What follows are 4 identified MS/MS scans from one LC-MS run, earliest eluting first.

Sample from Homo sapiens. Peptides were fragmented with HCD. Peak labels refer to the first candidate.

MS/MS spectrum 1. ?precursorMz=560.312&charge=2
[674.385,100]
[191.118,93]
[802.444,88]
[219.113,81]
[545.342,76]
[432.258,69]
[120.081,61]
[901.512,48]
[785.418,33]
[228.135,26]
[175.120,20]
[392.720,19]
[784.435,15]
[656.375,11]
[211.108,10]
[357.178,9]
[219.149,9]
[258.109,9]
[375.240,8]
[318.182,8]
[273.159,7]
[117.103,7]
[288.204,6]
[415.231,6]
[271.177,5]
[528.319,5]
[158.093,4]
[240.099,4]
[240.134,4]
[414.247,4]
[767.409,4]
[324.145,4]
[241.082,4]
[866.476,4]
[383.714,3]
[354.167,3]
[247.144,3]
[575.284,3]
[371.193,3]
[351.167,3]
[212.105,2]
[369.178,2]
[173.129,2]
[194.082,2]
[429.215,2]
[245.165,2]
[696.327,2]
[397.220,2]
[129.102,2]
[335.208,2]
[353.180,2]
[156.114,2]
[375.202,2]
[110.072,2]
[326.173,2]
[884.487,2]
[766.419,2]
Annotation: 175.120 = y1 | 288.204 = y2 | 375.240 = y3 | 432.258 = y4 | 545.342 = y5 | 674.385 = y6 | 802.444 = y7 | 901.512 = y8 | 219.113 = b2 | 318.182 = b3 | 575.284 = b5 | 158.093 = y1-NH3 | 271.177 = y2-NH3 | 414.247 = y4-H2O | 415.231 = y4-NH3 | 528.319 = y5-NH3 | 656.375 = y6-H2O | 784.435 = y7-H2O | 785.418 = y7-NH3 | 392.720 = y7-H2O^2+ | 884.487 = y8-NH3 | 429.215 = b4-NH3 | 191.118 = a2 | 219.149 = FV-CO internal | 228.135 = VQ internal | 240.099 = QE-H2O internal | 247.144 = FV internal | 258.109 = QE internal | 353.180 = QEI-H2O internal | 357.178 = VQE internal | 371.193 = QEI internal | 375.202 = FVQ internal | 120.081 = immonium F
Potential peptides:
1. AFVQEIGSLR - 99%
Elemental formula: C50H82N14O15
Explained intensity: 92%
Protein: F-box/LRR-repeat protein 14 (FBXL14, Q8N1E6)
Protein's organism: Homo sapiens
Observed mass: 1118.609 Da
Stretches of unproven order: A1-F2

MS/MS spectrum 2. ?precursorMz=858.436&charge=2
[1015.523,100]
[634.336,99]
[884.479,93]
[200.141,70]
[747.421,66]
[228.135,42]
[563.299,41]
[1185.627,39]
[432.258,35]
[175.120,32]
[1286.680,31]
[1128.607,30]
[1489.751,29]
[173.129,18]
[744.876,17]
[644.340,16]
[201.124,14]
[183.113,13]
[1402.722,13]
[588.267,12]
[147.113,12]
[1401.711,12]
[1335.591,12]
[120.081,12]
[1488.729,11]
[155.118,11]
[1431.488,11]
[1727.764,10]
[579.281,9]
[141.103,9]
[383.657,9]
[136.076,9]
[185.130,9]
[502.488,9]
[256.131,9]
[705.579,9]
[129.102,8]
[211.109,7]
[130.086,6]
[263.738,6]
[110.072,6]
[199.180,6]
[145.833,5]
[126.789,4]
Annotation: 175.120 = y1 | 432.258 = y4 | 563.299 = y5 | 634.336 = y6 | 747.421 = y7 | 884.479 = y8 | 1015.523 = y9 | 1128.607 = y10 | 1185.627 = y11 | 1286.680 = y12 | 1401.711 = y13 | 1488.729 = y14 | 744.876 = y14^2+ | 228.135 = b2 | 588.267 = b6 | 211.109 = b2-NH3 | 200.141 = a2 | 173.129 = IS-CO internal | 183.113 = IS-H2O internal | 185.130 = LA internal | 201.124 = IS internal | 110.072 = immonium H | 1402.722 = y13 iso1
Potential peptides:
1. NISDTGIMHLAMGSLR - 99%
Elemental formula: C71H122N22O23S2
Explained intensity: 79%
Protein: F-box/LRR-repeat protein 14 (FBXL14, Q8N1E6)
Protein's organism: Homo sapiens
Observed mass: 1714.857 Da
Stretches of unproven order: N1-I2, G13-L15

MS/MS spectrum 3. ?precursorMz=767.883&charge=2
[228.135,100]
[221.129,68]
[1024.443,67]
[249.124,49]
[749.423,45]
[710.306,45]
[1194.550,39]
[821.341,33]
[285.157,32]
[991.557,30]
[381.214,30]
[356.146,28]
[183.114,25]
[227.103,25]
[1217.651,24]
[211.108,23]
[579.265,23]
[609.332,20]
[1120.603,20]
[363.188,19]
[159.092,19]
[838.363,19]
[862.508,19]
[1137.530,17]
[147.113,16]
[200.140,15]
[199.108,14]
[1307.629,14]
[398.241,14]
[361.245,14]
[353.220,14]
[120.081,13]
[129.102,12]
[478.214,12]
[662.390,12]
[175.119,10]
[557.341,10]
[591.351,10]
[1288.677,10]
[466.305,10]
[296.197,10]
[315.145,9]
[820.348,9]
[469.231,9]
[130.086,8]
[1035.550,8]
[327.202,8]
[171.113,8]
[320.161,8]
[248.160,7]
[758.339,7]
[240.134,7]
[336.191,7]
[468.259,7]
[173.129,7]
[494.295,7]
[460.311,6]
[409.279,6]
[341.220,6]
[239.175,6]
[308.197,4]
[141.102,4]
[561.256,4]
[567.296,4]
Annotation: 147.113 = y1 | 363.188 = y3 | 478.214 = y4 | 579.265 = y5 | 710.306 = y6 | 838.363 = y7 | 1024.443 = y8 | 1137.530 = y9 | 1194.550 = y10 | 1307.629 = y11 | 228.135 = b2 | 341.220 = b3 | 398.241 = b4 | 129.102 = y1-H2O | 130.086 = y1-NH3 | 561.256 = y5-H2O | 820.348 = y7-H2O | 821.341 = y7-NH3 | 211.108 = b2-NH3 | 381.214 = b4-NH3 | 494.295 = b5-NH3 | 200.140 = a2 | 171.113 = LG internal | 285.157 = NLG internal | 315.145 = WQ internal | 159.092 = immonium W
Potential peptides:
1. LNLGLWQMTDSEK - 99%
Elemental formula: C67H107N17O22S
Explained intensity: 51%
Protein: F-box/LRR-repeat protein 14 (FBXL14, Q8N1E6)
Protein's organism: Homo sapiens
Observed mass: 1533.751 Da
Stretches of unproven order: L1-N2, S11-E12

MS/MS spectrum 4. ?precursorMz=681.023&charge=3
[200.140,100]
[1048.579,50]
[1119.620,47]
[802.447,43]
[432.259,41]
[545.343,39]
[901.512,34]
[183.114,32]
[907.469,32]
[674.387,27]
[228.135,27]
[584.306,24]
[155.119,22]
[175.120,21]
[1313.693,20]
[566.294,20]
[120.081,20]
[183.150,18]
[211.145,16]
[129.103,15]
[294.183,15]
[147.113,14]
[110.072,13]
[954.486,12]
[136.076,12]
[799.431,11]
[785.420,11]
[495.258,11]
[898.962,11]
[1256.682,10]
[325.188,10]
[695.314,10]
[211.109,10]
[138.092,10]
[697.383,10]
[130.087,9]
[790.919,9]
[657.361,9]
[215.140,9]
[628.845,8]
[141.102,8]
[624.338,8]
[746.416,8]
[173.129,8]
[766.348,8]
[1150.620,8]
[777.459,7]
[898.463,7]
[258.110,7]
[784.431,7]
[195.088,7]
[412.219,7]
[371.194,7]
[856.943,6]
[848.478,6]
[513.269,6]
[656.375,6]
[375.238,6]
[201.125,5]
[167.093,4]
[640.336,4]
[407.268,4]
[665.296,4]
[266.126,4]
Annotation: 175.120 = y1 | 375.238 = y3 | 432.259 = y4 | 545.343 = y5 | 674.387 = y6 | 802.447 = y7 | 901.512 = y8 | 1048.579 = y9 | 1119.620 = y10 | 1256.682 = y11 | 628.845 = y11^2+ | 1313.693 = y12 | 657.361 = y12^2+ | 799.431 = y15^2+ | 856.943 = y16^2+ | 907.469 = y17^2+ | 228.135 = b2 | 656.375 = y6-H2O | 784.431 = y7-H2O | 785.420 = y7-NH3 | 790.919 = y15-NH3^2+ | 898.463 = y17-H2O^2+ | 898.962 = y17-NH3^2+ | 211.109 = b2-NH3 | 200.140 = a2 | 167.093 = GH-CO internal | 173.129 = SL-CO internal | 183.114 = SL-H2O internal | 195.088 = GH internal | 201.125 = SL internal | 215.140 = LT internal | 258.110 = QE internal | 266.126 = GHA internal | 371.194 = QEI internal | 110.072 = immonium H | 120.081 = immonium F
Potential peptides:
1. NLTDNGLGHAFVQEIGSLR - 99%
Elemental formula: C88H141N27O29
Explained intensity: 70%
Protein: F-box/LRR-repeat protein 14 (FBXL14, Q8N1E6)
Protein's organism: Homo sapiens
Observed mass: 2040.047 Da
Stretches of unproven order: N1-L2, N5-L7, S17-L18